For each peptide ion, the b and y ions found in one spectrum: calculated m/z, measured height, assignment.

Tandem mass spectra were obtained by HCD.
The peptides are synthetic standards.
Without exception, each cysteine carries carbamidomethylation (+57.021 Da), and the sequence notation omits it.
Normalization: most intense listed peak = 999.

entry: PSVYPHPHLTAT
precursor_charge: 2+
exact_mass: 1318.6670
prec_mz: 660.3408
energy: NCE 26
ions:
  185.092: 213  # b2
  284.160: 459  # b3
  437.233: 67  # y8^2
  447.224: 264  # b4
  514.769: 218  # b9^2
  565.293: 319  # b10^2
  600.812: 488  # b11^2
  639.346: 630  # y6
  681.336: 338  # b6
  776.405: 53  # y7
  873.458: 999  # y8
  915.447: 70  # b8
  1028.531: 62  # b9
  1036.521: 402  # y9
  1129.579: 52  # b10
  1135.589: 193  # y10
  1222.621: 197  # y11

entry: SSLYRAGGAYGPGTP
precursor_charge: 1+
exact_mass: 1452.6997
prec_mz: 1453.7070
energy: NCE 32
ions:
  288.155: 316  # b3
  371.193: 249  # y4
  428.214: 225  # y5
  451.219: 222  # b4
  591.277: 195  # y6
  607.320: 999  # b5
  735.378: 238  # b7
  792.400: 198  # b8
  863.437: 377  # b9
  1003.496: 230  # y11
  1026.500: 394  # b10
  1083.522: 289  # b11
  1338.644: 419  # b14
  1366.675: 261  # y14

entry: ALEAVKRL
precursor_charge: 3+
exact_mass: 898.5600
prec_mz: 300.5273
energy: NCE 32
ions:
  132.102: 18  # y1
  185.128: 51  # b2
  208.653: 13  # y3^2
  258.187: 96  # y4^2
  288.203: 298  # y2
  293.705: 153  # y5^2
  314.171: 60  # b3
  358.227: 71  # y6^2
  414.769: 19  # y7^2
  416.298: 862  # y3
  515.366: 570  # y4
  586.404: 999  # y5
  715.446: 526  # y6

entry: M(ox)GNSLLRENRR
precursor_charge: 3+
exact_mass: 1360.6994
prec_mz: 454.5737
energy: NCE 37
ions:
  175.119: 999  # y1
  205.064: 98  # b2
  223.135: 427  # y3^2
  287.656: 36  # y4^2
  331.220: 26  # y2
  365.707: 21  # y5^2
  422.249: 128  # y6^2
  445.263: 49  # y3
  478.791: 110  # y7^2
  522.307: 264  # y8^2
  574.306: 77  # y4
  579.329: 290  # y9^2
  607.839: 314  # y10^2

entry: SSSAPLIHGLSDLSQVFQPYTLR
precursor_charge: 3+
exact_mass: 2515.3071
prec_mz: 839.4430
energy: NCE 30
ions:
  175.071: 70  # b2
  175.119: 99  # y1
  262.103: 44  # b3
  288.203: 58  # y2
  325.187: 110  # y5^2
  333.140: 59  # b4
  389.251: 61  # y3
  552.314: 60  # y4
  576.314: 20  # y9^2
  583.296: 48  # b12^2
  639.838: 62  # b13^2
  649.367: 999  # y5
  683.354: 48  # b14^2
  747.383: 118  # b15^2
  777.425: 337  # y6
  793.420: 40  # b8
  796.918: 81  # b16^2
  850.442: 24  # b9
  924.494: 927  # y7
  930.984: 38  # y16^2
  963.526: 63  # b10
  987.526: 28  # y17^2
  1023.562: 273  # y8
  1050.558: 60  # b11
  1092.594: 64  # y19^2
  1151.621: 89  # y9
  1165.585: 103  # b12
  1171.629: 32  # y21^2
  1238.653: 70  # y10
  1278.669: 97  # b13
  1365.701: 79  # b14
  1493.759: 51  # b15
  1592.828: 40  # b16

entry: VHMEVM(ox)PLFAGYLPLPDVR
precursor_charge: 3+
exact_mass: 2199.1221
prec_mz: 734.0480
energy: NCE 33
ions:
  175.119: 42  # y1
  237.135: 46  # b2
  243.637: 13  # y4^2
  274.187: 400  # y2
  300.179: 4  # y5^2
  348.706: 60  # y6^2
  368.175: 27  # b3
  372.164: 183  # b6^2
  420.691: 68  # b7^2
  477.233: 113  # b8^2
  486.267: 175  # y4
  497.218: 43  # b4
  550.767: 77  # b9^2
  586.286: 39  # b10^2
  596.286: 125  # b5
  599.351: 36  # y5
  614.796: 37  # b11^2
  696.404: 999  # y6
  743.321: 439  # b6
  809.488: 127  # y7
  840.374: 7  # b7
  953.458: 123  # b8
  972.551: 62  # y8
  1029.573: 186  # y9
  1100.610: 147  # y10
  1171.564: 22  # b10
  1228.585: 132  # b11
  1247.678: 107  # y11
  1391.649: 42  # b12